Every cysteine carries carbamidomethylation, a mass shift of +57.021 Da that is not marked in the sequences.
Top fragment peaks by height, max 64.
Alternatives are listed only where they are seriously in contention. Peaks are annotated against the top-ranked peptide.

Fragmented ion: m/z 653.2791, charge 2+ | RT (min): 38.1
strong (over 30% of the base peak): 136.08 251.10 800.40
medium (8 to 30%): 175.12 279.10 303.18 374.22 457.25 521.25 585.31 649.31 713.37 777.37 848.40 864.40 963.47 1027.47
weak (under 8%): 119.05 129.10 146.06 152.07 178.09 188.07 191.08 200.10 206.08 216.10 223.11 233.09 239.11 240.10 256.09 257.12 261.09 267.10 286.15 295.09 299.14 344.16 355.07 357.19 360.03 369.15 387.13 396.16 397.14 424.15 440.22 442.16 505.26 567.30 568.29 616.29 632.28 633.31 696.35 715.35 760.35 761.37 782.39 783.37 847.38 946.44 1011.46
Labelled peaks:
251.10,a(2)
136.08,imm. Y
800.40,y(7)-CH4SO
279.10,b(2)
864.40,y(7)
374.22,y(3)
175.12,y(1)
649.31,y(5)
585.31,y(5)-CH4SO
963.47,y(8)-CH4SO
521.25,y(4)
713.37,y(6)-CH4SO
457.25,y(4)-CH4SO
303.18,y(2)
777.37,y(6)
1027.47,y(8)
442.16,b(3)
760.35,y(6)-NH3
286.15,y(2)-NH3
632.28,y(5)-NH3
216.10,int. SQ
847.38,y(7)-NH3
200.10,int. AQ
357.19,y(3)-NH3
261.09,b(2)-H2O
257.12,int. QQ
344.16,int. SQQ
424.15,b(3)-H2O
Best match: DYYSQQM[Oxidation]AQR
Est. probability: 99%
Chemical formula: C54H80N16O20S
Monoisotopic mass: 1304.5456 Da
Bonds covered: 8 of 9
Source protein: Guanylate-binding protein 6 (GBP6, Q6ZN66)
Taxon: Homo sapiens
Measured neutral mass: 1304.544 Da
Residues the ladder does not order: D1-Y2

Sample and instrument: Species of origin: Homo sapiens. Fragmented using HCD.